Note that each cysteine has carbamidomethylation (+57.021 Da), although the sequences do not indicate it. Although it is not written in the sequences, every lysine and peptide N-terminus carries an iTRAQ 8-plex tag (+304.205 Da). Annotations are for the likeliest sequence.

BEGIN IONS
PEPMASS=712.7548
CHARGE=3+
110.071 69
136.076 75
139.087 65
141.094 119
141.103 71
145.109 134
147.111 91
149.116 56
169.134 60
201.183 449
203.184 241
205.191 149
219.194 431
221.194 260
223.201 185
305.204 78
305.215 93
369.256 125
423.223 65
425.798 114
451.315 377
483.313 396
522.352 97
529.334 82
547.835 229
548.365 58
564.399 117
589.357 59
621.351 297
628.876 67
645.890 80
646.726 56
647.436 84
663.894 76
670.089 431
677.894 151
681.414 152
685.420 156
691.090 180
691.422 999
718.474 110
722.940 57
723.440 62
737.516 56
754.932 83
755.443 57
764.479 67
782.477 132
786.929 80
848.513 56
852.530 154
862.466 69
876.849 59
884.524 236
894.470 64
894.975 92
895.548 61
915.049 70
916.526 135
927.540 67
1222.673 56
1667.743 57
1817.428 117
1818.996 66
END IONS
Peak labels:
y1 +K: 451.315
y2 +L: 564.399
y4 +AM(ox): 782.477
y5 +I: 895.548
b1 +K: 737.516
b1++: 369.256
b2++ +I: 425.798
b3++ +D: 483.313
b4++ +E: 547.835
b5++ +M(ox): 621.351
b6++ +I: 677.894
b8++ +AM(ox): 786.929
y3-CH4SO: 647.436
y4-CH4SO: 718.474
y8-CH4SO: 1222.673
prec-CH4SO+++: 691.422
cleaved tag: 305.215
Putative peptide: KIDEM(ox)IAM(ox)LK
Match probability: 99%
PTMs: oxidation on M5 and oxidation on M8 | Formula: C73[13C]21H166N21[15N]3O26S2 | Theoretical neutral mass: 2135.2462 Da | Mass error: -1.7 ppm | Neutral mass: 2135.243 Da | Residues whose order the peaks leave open: A7-M8

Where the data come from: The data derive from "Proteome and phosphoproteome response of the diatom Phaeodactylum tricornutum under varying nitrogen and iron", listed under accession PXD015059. Organism of origin: Phaeodactylum tricornutum. Conditions of this sample: material: cells; fraction: fraction 1. The instrument was LTQ Orbitrap Velos.